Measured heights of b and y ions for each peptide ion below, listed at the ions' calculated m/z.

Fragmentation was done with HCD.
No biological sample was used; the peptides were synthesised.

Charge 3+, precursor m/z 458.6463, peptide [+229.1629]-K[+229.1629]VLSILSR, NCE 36
1) 175.119 660 "y1"
2) 262.151 60 "y2"
3) 294.218 380 "b1²⁺"
4) 343.752 330 "b2²⁺"
5) 375.235 70 "y3"
6) 400.294 340 "b3²⁺"
7) 443.810 1000 "b4²⁺"
8) 488.319 70 "y4"
9) 500.352 710 "b5²⁺"
10) 556.894 350 "b6²⁺"
11) 575.351 280 "y5"
12) 587.428 40 "b1"
13) 600.410 240 "b7²⁺"
14) 686.497 10 "b2"
15) 688.435 220 "y6"
16) 787.504 180 "y7"
17) 886.613 40 "b4"
18) 999.697 20 "b5"

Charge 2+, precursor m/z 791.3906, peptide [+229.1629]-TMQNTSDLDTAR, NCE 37
1) 175.119 480 "y1"
2) 246.156 80 "y2"
3) 331.218 340 "b1"
4) 347.204 1000 "y3"
5) 462.258 200 "b2"
6) 575.315 610 "y5"
7) 590.317 210 "b3"
8) 690.342 40 "y6"
9) 704.360 180 "b4"
10) 777.374 90 "y7"
11) 805.408 90 "b5"
12) 878.421 60 "y8"
13) 892.440 60 "b6"
14) 992.464 90 "y9"
15) 1007.467 410 "b7"
16) 1120.523 110 "y10"
17) 1235.578 200 "b9"
18) 1251.563 110 "y11"
19) 1336.625 30 "b10"

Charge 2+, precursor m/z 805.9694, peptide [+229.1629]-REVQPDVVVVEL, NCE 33
1) 132.102 10 "y1"
2) 261.145 40 "y2"
3) 360.213 30 "y3"
4) 477.764 430 "b6²⁺"
5) 515.314 10 "b2"
6) 527.298 370 "b7²⁺"
7) 576.832 990 "b8²⁺"
8) 614.382 10 "b3"
9) 626.367 1000 "b9²⁺"
10) 675.901 320 "b10²⁺"
11) 740.422 240 "b11²⁺"
12) 742.441 50 "b4"
13) 954.521 50 "b6"
14) 1053.589 40 "b7"
15) 1152.657 80 "b8"
16) 1251.726 70 "b9"
17) 1350.794 30 "b10"

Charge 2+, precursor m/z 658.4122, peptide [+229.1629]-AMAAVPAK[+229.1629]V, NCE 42
1) 301.207 390 "b1"
2) 432.248 320 "b2"
3) 475.344 100 "y2"
4) 503.285 520 "b3"
5) 574.322 1000 "b4"
6) 599.873 60 "b8²⁺"
7) 643.434 1000 "y4"
8) 673.390 520 "b5"
9) 742.502 110 "y5"
10) 813.540 50 "y6"
11) 841.480 40 "b7"
12) 884.577 50 "y7"
13) 1015.617 40 "y8"

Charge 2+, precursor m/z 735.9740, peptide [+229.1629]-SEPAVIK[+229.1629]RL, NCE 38
1) 288.203 120 "y2"
2) 317.202 520 "b1"
3) 446.245 1000 "b2"
4) 513.355 350 "y7²⁺"
5) 592.376 110 "b7²⁺"
6) 614.335 200 "b4"
7) 645.461 80 "y3"
8) 670.427 260 "b8²⁺"
9) 713.403 150 "b5"
10) 758.545 70 "y4"
11) 826.487 100 "b6"
12) 857.613 60 "y5"
13) 1025.703 950 "y7"
14) 1154.746 140 "y8"

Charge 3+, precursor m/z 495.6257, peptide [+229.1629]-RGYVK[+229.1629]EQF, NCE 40
1) 166.086 1000 "y1"
2) 193.639 357 "b1²⁺"
3) 222.150 191 "b2²⁺"
4) 294.145 95 "y2"
5) 303.682 191 "b3²⁺"
6) 353.216 95 "b4²⁺"
7) 531.845 357 "b5²⁺"
8) 596.366 715 "b6²⁺"
9) 606.356 191 "b3"
10) 660.395 286 "b7²⁺"
11) 705.424 524 "b4"
12) 780.445 310 "y4"
13) 1099.599 95 "y7"

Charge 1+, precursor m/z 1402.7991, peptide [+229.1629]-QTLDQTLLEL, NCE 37
1) 358.229 780 "b1"
2) 459.276 530 "b2"
3) 572.361 210 "b3"
4) 687.387 1000 "b4"
5) 815.446 340 "b5"
6) 916.494 250 "b6"
7) 1029.578 80 "b7"
8) 1142.662 30 "b8"

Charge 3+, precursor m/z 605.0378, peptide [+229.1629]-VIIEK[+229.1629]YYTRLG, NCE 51
1) 173.116 70 "y3²⁺"
2) 189.123 60 "y2"
3) 329.239 1000 "b1"
4) 345.224 130 "y3"
5) 442.323 800 "b2"
6) 446.272 110 "y4"
7) 521.357 280 "b5²⁺"
8) 555.407 320 "b3"
9) 602.889 40 "b6²⁺"
10) 609.336 110 "y5"
11) 684.449 260 "b4"
12) 772.399 80 "y6"
13) 1129.657 10 "y7"
14) 1258.699 10 "y8"
15) 1371.783 20 "y9"
16) 1484.867 30 "y10"

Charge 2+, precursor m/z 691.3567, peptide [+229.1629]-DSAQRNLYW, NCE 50
1) 205.097 350 "y1"
2) 345.197 930 "b1"
3) 368.160 80 "y2"
4) 394.217 290 "b5²⁺"
5) 432.229 990 "b2"
6) 451.238 100 "b6²⁺"
7) 503.266 1000 "b3"
8) 507.780 10 "b7²⁺"
9) 631.325 450 "b4"
10) 751.389 20 "y5"
11) 787.426 20 "b5"
12) 1037.516 80 "y8"